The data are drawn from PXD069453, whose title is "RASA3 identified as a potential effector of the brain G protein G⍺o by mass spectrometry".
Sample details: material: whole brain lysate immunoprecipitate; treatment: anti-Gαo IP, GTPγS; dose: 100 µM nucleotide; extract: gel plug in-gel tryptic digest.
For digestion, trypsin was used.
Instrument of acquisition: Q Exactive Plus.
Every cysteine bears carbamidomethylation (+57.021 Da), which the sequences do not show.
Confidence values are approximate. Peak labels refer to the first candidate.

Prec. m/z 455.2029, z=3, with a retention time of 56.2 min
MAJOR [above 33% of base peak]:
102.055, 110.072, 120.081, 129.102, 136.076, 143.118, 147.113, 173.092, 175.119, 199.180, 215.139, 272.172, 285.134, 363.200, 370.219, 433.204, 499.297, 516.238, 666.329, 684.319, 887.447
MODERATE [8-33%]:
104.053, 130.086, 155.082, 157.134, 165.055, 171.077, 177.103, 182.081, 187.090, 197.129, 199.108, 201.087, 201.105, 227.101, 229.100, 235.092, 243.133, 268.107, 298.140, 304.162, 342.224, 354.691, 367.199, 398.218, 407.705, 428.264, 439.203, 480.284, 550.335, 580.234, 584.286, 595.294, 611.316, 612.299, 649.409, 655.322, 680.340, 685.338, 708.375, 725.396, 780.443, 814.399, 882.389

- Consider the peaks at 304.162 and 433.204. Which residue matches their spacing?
  The gap equals 129.042 and corresponds to glutamate (E), which has a residue mass of 129.043.

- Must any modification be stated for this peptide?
  Yes, as follows: oxidation on M8.

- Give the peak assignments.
  immonium E	102.06
immonium M	104.05
immonium H	110.07
immonium F	120.08
y1	175.12
b2	285.13
y2	304.16
a3	370.22
b3	398.22
y3	433.20
y4-64	516.24
y4	580.23
b5	584.29
b6	655.32

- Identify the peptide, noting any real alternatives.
  FHLGEAEM[Oxidation]EER
Assignment confidence: firm, 99%
Probable co-eluting peptide: AEPMIYGK, charge 2, m/z 454.73; its peaks: y1 147.11, b2 201.09, b3 298.14, y3 367.20, y4 480.28, y6 708.38